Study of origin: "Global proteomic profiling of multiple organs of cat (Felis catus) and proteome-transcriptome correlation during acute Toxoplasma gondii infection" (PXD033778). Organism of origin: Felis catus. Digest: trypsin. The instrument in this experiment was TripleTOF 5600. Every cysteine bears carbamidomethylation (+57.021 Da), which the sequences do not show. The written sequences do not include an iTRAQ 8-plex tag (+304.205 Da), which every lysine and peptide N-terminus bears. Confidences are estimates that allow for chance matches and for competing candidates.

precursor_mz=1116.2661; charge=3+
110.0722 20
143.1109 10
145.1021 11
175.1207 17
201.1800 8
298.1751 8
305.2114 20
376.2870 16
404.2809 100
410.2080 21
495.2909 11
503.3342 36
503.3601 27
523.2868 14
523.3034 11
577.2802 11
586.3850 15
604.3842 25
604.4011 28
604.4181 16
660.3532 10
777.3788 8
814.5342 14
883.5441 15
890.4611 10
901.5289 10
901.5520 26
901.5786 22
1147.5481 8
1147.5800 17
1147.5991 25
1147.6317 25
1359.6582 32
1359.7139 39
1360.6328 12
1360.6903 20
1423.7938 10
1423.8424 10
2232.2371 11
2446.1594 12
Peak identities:
y1: 175.1207
y4: 577.2802
y6: 777.3788
y7: 890.4611
y10: 1147.5991
y12: 1359.7139
b1: 404.2809
b3: 604.4011
b5: 814.5342
b6: 901.5786
b11: 1423.8424
b3-H2O: 586.3850
b6-H2O: 883.5441
a1: 376.2870
internal-VTP: 298.1751
internal-PPTNL: 523.2868
Imm-H: 110.0722
intact tag: 305.2114
Peptide matches:
1. VVTPLSPPTNLHLEANPDTGVLTVSWER: very likely, 90%
Formula: C143[13C]7H240N39[15N]O46; Calculated monoisotopic mass: 3345.7876 Da; Error: -3.3 ppm; Protein match: Fibronectin (FN1, A0ABI7ZUC0); Order taken from the database: V2-T3, P4-L5, P7-L11, H12-N16, P17-D18, T19-V21, T23-V24, S25-E27